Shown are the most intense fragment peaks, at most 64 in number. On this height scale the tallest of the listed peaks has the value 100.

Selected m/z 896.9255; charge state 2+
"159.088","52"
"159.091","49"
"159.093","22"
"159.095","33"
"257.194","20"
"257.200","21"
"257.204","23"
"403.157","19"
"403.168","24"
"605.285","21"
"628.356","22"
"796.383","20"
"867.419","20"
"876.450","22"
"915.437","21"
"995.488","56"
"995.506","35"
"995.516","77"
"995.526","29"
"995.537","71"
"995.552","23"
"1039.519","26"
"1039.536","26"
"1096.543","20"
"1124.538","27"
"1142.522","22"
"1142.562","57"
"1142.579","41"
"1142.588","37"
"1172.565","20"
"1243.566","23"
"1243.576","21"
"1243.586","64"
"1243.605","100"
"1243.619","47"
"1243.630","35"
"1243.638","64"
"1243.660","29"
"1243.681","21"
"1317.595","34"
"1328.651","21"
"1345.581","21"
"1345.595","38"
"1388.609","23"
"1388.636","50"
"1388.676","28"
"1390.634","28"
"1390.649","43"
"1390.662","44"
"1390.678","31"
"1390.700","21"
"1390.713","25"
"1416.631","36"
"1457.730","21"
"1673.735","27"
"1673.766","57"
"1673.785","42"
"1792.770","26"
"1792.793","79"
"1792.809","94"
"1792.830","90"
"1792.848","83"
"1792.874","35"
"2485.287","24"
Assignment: SEWFGFYRSGQAKET [0.99]
Modified residues: none
Formula: C82H113N21O25
Calculated monoisotopic mass: 1791.8216 Da
Matched intensity: 23%
From protein: Palmitoyl-protein thioesterase 1 (PPT1, P50897)
Protein positions: 241-255
Precursor neutral mass: 1791.836 Da
Residues whose order the peaks leave open: S1-W3, G5-F6, R8-Q11, K13-E14
Peak assignments: 1243.61 [y11] | 1792.83 [precursor] | 1673.77 [b14] | 1388.64 [a12] | 159.09 [imm(W)] | 1345.60 [b11] | 1416.63 [b12] | 1317.60 [a11] | 1390.68 [y12] | 1039.52 [y9] | 876.45 [y8] | 403.16 [b3]

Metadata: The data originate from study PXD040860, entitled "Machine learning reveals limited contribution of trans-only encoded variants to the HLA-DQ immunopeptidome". Sample species: Homo sapiens. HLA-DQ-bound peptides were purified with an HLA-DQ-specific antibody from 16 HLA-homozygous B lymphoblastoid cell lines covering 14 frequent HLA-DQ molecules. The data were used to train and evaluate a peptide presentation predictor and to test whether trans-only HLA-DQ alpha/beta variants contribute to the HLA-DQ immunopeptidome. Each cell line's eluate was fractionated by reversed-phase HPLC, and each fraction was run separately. Experimental condition: run type: fraction series; strain: IHW09100; material: HLA-homozygous B lymphoblastoid cells; medium: RPMI with 15% fetal bovine serum and sodium pyruvate; extract: HLA-DQ-bound peptides (SPVL3 antibody affinity eluate); fraction: RP-HPLC fraction 22. Note that the peptides were measured with no protease digestion. The peptides were measured on TripleTOF 5600.